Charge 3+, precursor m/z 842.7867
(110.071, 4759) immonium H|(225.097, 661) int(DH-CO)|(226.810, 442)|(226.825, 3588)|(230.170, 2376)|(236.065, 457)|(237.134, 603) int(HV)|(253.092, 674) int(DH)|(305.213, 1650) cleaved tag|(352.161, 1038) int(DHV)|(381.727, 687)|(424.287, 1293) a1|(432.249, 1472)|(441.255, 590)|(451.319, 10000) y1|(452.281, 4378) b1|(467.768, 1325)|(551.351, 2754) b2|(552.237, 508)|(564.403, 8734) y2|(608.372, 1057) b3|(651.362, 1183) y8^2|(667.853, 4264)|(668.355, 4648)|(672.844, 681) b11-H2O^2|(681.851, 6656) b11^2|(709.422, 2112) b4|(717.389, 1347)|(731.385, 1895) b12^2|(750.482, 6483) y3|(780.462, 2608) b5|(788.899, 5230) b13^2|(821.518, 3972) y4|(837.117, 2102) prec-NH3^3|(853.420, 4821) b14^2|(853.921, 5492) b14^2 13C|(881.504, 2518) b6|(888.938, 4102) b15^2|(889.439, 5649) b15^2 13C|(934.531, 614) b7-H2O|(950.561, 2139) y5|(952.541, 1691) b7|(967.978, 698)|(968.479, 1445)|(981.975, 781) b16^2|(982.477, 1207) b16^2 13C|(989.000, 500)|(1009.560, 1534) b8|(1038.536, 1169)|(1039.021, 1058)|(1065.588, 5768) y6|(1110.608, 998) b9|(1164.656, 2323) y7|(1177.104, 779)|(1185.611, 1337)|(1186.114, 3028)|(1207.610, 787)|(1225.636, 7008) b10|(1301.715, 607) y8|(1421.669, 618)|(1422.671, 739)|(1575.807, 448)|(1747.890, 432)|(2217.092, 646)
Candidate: (+304.21)-FVGTATAGTDHVDEAWLK(+304.21), probability 99%
PTMs: a TMTpro tag on the N-terminus and a TMTpro tag on K18
Elemental formula: C102[13C]14H178N24[15N]4O34
Calculated mass: 2525.3411 Da
Precursor error: -1.1 ppm
Measured neutral mass: 2525.338 Da

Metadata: Cleavage enzyme: trypsin. Data were collected on Orbitrap Fusion Lumos.